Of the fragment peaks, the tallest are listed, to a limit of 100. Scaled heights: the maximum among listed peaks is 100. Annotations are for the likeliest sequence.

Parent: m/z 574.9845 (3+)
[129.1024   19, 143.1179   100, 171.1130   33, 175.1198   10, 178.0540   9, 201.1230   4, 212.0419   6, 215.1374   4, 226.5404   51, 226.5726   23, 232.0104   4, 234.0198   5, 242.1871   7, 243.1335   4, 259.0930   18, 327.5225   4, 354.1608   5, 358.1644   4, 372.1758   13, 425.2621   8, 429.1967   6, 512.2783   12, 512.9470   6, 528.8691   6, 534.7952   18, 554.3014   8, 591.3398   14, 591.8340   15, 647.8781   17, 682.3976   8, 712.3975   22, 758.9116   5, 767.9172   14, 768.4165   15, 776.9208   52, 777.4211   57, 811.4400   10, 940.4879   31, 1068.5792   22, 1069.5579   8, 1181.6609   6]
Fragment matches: 143.1179 is a2, 777.4211 is y12^2+i, 776.9208 is y12^2, 171.1130 is b2, 940.4879 is y7, 712.3975 is y11^2, 1068.5792 is y8, 534.7952 is y8^2, 259.0930 is internal EE, 647.8781 is y10^2, 768.4165 is y12-NH3^2, 591.3398 is y9^2, 767.9172 is y12-H2O^2, 372.1758 is internal EEI, 512.2783 is b9-H2O^2, 175.1198 is y1, 811.4400 is y6, 554.3014 is y4, 682.3976 is y5, 425.2621 is y3, 242.1871 is internal IK, 429.1967 is b4, 1181.6609 is y9, 243.1335 is internal EI, 215.1374 is internal EI-CO
ID: AVEEIIKEEKEHLR
Confidence: confident, 99%
PTMs: none
Elemental formula: C75H127N21O25
Mass error: +0.3 ppm
Explained intensity: 75%
Observed mass: 1721.932 Da

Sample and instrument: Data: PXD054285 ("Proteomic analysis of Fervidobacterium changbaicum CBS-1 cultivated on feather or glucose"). The biological source of the sample is Fervidobacterium changbaicum. Sample conditions: strain: CBS-1; genome: CP026721. Digestion enzyme: trypsin. Mass spectrometer used: Orbitrap Exploris 480.